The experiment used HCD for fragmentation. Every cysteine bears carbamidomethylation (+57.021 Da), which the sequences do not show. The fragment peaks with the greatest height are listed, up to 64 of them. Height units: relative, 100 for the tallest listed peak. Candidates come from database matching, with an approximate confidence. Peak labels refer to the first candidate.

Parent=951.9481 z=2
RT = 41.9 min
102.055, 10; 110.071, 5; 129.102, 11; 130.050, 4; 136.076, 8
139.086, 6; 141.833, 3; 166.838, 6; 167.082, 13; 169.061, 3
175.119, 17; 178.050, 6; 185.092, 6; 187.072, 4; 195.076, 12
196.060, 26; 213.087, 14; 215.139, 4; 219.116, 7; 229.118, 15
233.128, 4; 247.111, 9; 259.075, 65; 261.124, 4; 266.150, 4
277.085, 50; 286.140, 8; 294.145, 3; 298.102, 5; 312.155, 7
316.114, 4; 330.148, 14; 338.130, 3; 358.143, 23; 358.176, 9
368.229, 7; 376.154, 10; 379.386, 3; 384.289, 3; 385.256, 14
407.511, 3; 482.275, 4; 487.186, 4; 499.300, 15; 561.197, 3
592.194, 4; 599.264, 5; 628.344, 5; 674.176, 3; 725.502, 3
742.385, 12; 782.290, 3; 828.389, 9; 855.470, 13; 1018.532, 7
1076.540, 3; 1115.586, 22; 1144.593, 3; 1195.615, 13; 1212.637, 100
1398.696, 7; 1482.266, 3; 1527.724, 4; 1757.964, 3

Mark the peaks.
m/z 175.119: y1
m/z 385.256: y3
m/z 499.300: y4
m/z 628.344: y5
m/z 742.385: y6
m/z 855.470: y7
m/z 1018.532: y8
m/z 1115.586: y9
m/z 1212.637: y10
m/z 1398.696: y12
m/z 277.085: b2
m/z 376.154: b3
m/z 368.229: y3-NH3
m/z 482.275: y4-NH3
m/z 1195.615: y10-NH3
m/z 213.087: b2-CH4SO
m/z 259.075: b2-H2O
m/z 312.155: b3-CH4SO
m/z 358.143: b3-H2O
m/z 487.186: b4-H2O
m/z 102.055: a1
m/z 169.061: internal EG-H2O
m/z 187.072: internal EG
m/z 219.116: internal M[Oxidation]V-CO
m/z 229.118: internal VE
m/z 233.128: internal PY-CO
m/z 247.111: internal M[Oxidation]V
m/z 261.124: internal PY
m/z 286.140: internal VEG
m/z 298.102: internal EGE-H2O
m/z 316.114: internal EGE
m/z 358.176: internal PPY
m/z 136.076: imm(Y)

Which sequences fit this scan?
EM[Oxidation]VEGEPPYLNENPLR
Confidence: 99%
Could also be: -